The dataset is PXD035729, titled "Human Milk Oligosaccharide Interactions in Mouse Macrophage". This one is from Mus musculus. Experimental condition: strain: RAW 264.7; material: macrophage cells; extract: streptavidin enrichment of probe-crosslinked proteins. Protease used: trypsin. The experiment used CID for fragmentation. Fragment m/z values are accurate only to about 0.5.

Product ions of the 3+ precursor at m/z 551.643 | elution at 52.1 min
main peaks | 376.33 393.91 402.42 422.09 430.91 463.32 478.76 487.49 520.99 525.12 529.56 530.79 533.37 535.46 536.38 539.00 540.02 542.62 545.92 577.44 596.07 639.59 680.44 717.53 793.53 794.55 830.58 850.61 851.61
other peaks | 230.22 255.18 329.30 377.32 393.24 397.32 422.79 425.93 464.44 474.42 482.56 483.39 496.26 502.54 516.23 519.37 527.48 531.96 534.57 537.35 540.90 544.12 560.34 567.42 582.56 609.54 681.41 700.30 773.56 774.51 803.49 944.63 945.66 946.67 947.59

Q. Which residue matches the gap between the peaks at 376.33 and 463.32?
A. The two peaks differ by 86.99; this matches serine (S), residue mass 87.03.

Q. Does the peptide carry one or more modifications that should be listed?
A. Yes, modified as follows: a TMT 6/10/11-plex tag on K14.

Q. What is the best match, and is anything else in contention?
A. {"STHGLAILGPENSK[TMT6plex]": "99%"}

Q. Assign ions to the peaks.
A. 376.33 -> y1, 463.32 -> y2, 577.44 -> y3, 803.49 -> y5, 402.42 -> y5^2+, 430.91 -> y6^2+, 487.49 -> y7^2+, 544.12 -> y8^2+, 496.26 -> b5, 567.42 -> b6, 680.44 -> b7, 793.53 -> b8, 397.32 -> b8^2+, 850.61 -> b9, 425.93 -> b9^2+, 474.42 -> b10^2+, 539.00 -> b11^2+, 596.07 -> b12^2+, 639.59 -> b13^2+, 560.34 -> y3-17, 545.92 -> parent-18^3+, 377.32 -> y1 13C, 464.44 -> y2 13C, 681.41 -> b7 13C, 794.55 -> b8 13C, 851.61 -> b9 13C